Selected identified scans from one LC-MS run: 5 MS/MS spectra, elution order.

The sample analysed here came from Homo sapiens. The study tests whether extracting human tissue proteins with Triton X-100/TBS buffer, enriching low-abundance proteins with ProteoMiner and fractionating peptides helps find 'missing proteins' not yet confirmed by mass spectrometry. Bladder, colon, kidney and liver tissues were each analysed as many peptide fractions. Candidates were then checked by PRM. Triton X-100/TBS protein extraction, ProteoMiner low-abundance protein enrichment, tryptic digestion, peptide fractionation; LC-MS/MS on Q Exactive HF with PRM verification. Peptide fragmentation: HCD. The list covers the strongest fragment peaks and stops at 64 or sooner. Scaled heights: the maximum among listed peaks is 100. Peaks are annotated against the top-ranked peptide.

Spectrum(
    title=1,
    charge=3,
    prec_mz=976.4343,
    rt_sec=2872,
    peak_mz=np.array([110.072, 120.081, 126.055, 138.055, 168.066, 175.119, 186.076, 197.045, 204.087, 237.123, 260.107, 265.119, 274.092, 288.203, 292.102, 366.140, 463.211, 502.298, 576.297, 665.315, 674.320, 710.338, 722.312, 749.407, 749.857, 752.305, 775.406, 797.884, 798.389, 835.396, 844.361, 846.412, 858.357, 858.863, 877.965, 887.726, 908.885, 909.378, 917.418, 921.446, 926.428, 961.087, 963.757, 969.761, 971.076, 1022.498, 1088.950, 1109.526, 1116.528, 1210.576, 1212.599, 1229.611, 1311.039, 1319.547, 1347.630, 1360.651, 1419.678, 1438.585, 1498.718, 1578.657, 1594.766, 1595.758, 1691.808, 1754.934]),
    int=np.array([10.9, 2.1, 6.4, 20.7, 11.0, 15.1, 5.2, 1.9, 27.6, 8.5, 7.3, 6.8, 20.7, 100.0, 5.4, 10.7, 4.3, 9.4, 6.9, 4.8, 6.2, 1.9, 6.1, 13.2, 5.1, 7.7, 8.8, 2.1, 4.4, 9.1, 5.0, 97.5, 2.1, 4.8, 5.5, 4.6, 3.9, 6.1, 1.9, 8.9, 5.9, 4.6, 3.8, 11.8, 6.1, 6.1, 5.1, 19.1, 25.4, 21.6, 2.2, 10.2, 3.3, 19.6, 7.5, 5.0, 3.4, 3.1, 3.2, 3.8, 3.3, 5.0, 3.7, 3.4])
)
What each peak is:
175.12: y1 +R
921.45: y9
1022.50: y10 +T
1109.53: y11 +S
1210.58: y12 +T
1347.63: y13 +H
674.32: y13++
846.41: y8-H2O
665.32: y13-H2O++
110.07: immonium H
120.08: immonium F
Match: ATGGYGRTYFSC(cam)TSAHTSTGDGTAMITR 90%
Intensity explained: 30%
Protein match: Succinate dehydrogenase [ubiquinone] flavoprotein subunit, mitochondrial (SDHA, P31040)
Measured neutral mass: 2926.281 Da
Probable co-eluting peptide: VC(cam)PPHMLPEDGANLSSAR [z=2] - b2 260.11, b6 722.31, y8 775.41, b7 835.40, y11 1116.53, y12 1229.61, y13 1360.65, y15 1594.77, y16 1691.81

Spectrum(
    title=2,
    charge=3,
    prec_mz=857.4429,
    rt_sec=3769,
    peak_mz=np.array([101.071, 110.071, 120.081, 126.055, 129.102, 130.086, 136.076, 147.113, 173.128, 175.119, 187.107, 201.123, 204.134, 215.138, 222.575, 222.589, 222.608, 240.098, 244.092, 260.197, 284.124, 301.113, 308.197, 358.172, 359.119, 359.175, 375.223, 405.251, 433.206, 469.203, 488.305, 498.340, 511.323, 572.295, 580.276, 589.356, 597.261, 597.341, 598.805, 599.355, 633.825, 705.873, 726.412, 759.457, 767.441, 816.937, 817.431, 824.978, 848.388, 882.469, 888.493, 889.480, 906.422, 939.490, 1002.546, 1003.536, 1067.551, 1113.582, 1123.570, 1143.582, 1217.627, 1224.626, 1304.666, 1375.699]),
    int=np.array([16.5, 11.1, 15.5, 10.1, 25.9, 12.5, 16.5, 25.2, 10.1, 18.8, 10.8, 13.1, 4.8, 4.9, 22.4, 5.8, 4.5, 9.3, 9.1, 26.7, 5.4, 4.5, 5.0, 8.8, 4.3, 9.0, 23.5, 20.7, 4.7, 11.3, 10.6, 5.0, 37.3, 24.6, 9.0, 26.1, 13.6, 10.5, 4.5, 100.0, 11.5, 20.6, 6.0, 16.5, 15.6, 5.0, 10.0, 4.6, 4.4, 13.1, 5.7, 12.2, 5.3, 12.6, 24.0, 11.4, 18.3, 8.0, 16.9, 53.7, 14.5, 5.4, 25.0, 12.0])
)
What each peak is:
147.11: y1 +K
260.20: y2 +L
375.22: y3 +D
488.31: y4 +I
589.36: y5 +T
759.46: y7 +GL
888.49: y8 +E
1002.55: y9 +N
1217.63: y11 +SQ
1304.67: y12 +S
1375.70: y13 +A
599.36: b6
767.44: b8 +PA
882.47: b9 +N(deam)
939.49: b10 +G
1067.55: b11 +Q
129.10: y1-H2O
130.09: y1-NH3
1113.58: y10-NH3
215.14: int. LT
244.09: int. NE
284.12: int. PAN(deam)
301.11: int. N(deam)GQ
308.20: int. PPI
405.25: int. PPPI
469.20: int. PAN(deam)GQ
597.26: int. PAN(deam)GQQ
101.07: immonium Q
Match: PPPPPIPAN(deam)GQQASSQNEGLTIDLK 99%
Intensity explained: 54%
Protein match: Non-POU domain-containing octamer-binding protein (NONO, Q15233)
Measured neutral mass: 2569.307 Da

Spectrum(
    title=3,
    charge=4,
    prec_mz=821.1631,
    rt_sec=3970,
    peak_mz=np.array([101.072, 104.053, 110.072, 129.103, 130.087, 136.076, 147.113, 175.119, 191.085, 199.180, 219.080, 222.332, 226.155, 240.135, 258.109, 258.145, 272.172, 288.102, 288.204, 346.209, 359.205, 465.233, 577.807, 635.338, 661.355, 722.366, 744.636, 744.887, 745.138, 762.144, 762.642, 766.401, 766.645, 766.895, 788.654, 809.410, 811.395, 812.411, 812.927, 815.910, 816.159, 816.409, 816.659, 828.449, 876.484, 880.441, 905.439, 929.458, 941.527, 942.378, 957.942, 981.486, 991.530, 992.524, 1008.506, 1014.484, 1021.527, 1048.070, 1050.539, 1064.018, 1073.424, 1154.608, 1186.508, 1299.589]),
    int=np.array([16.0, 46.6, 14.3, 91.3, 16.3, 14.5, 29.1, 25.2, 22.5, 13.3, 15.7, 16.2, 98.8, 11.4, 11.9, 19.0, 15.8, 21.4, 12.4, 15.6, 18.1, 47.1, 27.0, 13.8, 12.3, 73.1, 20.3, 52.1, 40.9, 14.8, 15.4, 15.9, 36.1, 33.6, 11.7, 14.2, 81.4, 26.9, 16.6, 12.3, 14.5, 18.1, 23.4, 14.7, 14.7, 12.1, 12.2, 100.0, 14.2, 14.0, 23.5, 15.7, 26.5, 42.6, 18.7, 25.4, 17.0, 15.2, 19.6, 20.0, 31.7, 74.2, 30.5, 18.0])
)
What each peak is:
147.11: y1 +K
346.21: y3 +AQ
929.46: y8
465.23: y8++
1154.61: y10 +PK
577.81: y10++
876.48: y15++
991.53: y17++ +TE
661.36: y17+++
1048.07: y18++ +L
744.64: y25++++
1021.53: y26+++ +S
766.40: y26++++
1050.54: y27+++ +S
219.08: b2 +MS
942.38: b8
1073.42: b9 +M
1186.51: b10 +I
1299.59: b11 +L
957.94: b16++
1014.48: b17++ +I
1064.02: b18++ +V
129.10: y1-H2O
130.09: y1-NH3
258.15: y2-NH3
288.10: b3-H2O
191.09: a2
816.41: prec-H2O++++
816.66: prec-NH3++++
226.16: int. PK
258.11: int. EQ
101.07: immonium Q
104.05: immonium M
110.07: immonium H
744.89: y25++++ isotope
745.14: y25++++ 2nd isotope
766.65: y26++++ isotope
766.90: y26++++ 2nd isotope
Match: MSSPC(cam)HIEMILTEKEQIVPKPEEEVAQK picked at isotope +1 90%
Intensity explained: 68%
Protein match: Large ribosomal subunit protein uL22 (RPL17, P18621)
Measured neutral mass: 3280.623 Da (M+1 peak)

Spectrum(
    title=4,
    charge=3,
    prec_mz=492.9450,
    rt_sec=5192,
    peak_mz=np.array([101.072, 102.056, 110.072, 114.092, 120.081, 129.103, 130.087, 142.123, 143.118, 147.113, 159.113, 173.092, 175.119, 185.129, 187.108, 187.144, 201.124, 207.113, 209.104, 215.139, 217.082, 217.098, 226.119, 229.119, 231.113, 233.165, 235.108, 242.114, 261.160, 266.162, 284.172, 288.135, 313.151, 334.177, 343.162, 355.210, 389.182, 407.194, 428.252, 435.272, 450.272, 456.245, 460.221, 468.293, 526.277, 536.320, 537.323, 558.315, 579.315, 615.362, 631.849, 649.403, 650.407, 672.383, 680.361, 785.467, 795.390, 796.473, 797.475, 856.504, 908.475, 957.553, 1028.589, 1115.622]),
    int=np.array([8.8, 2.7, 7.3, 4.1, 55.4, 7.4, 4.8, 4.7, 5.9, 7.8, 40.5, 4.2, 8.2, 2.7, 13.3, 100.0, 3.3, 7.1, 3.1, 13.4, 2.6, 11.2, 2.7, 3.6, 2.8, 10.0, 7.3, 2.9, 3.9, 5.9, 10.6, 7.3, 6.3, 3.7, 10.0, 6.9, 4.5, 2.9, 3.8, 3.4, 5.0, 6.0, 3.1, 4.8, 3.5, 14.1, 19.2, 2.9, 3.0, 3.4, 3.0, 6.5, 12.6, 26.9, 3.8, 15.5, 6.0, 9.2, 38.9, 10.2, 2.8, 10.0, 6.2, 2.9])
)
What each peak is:
147.11: y1 +K
284.17: y2 +H
355.21: y3 +A
468.29: y4 +L
615.36: y5 +F
672.38: y6 +G
785.47: y7 +L
856.50: y8 +A
957.55: y9 +T
1028.59: y10 +A
1115.62: y11 +S
558.32: y11++
631.85: y12++ +F
215.14: b2 +TI
129.10: y1-H2O
130.09: y1-NH3
266.16: y2-H2O
187.14: a2
173.09: int. AT
185.13: int. AL
207.11: int. FS-CO
209.10: int. AH
217.10: int. FS-H2O
233.17: int. IF-CO
235.11: int. FS
261.16: int. IF
407.19: int. FSAT
110.07: immonium H
120.08: immonium F
Match: TIFSATALGFLAHK 99%
Intensity explained: 56%
Protein match: Amine oxidase [flavin-containing] B (MAOB, P27338)
Measured neutral mass: 1475.813 Da

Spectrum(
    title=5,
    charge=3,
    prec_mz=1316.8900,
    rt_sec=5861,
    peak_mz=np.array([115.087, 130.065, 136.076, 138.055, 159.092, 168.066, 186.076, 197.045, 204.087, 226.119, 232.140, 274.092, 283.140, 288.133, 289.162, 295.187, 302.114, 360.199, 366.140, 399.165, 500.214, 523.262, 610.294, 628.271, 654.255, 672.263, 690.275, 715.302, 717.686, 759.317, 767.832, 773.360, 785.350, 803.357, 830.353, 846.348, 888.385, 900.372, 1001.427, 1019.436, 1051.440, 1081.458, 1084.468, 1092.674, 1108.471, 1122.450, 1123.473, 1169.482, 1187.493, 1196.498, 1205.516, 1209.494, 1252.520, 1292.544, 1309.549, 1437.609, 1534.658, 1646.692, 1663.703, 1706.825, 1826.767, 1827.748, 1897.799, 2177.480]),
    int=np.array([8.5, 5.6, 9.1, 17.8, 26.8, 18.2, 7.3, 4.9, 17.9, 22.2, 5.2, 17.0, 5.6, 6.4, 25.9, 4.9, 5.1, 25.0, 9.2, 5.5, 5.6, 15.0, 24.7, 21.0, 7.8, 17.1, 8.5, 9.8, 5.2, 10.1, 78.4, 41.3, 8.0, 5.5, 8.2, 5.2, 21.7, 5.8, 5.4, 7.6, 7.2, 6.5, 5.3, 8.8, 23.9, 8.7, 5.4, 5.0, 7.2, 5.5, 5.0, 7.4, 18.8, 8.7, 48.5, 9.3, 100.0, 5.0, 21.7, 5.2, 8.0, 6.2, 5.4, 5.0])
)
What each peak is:
232.14: y2 +GR
289.16: y3 +G
360.20: y4 +A
523.26: y5 +Y
610.29: y6 +S
773.36: y7 +Y
888.39: y8 +D
1051.44: y9 +Y
1108.47: y10 +G
1252.52: y12 +GS
1309.55: y13 +G
1437.61: y14 +Q
1534.66: y15 +P
767.83: y15++
1663.70: y16 +E
1826.77: y17 +Y
1897.80: y18 +A
690.28: b6
803.36: b7 +I
1019.44: b9 +DT
1205.52: b10 +W
1292.54: b11 +S
759.32: y15-NH3++
399.17: b3-H2O
672.26: b6-H2O
785.35: b7-H2O
900.37: b8-H2O
1001.43: b9-H2O
1187.49: b10-H2O
226.12: int. PQ
283.14: int. PQG
288.13: int. TW
302.11: int. WD
500.21: int. PSEW
628.27: int. PSEWQ
136.08: immonium Y
159.09: immonium W
Match: ETWDSAIDTWSPSEWQMAYEPQGGSGYDYSYAGGR picked at isotope +1 90%
Intensity explained: 75%
Protein match: Heterogeneous nuclear ribonucleoprotein K (HNRNPK, P61978)
Measured neutral mass: 3947.648 Da (M+1 peak)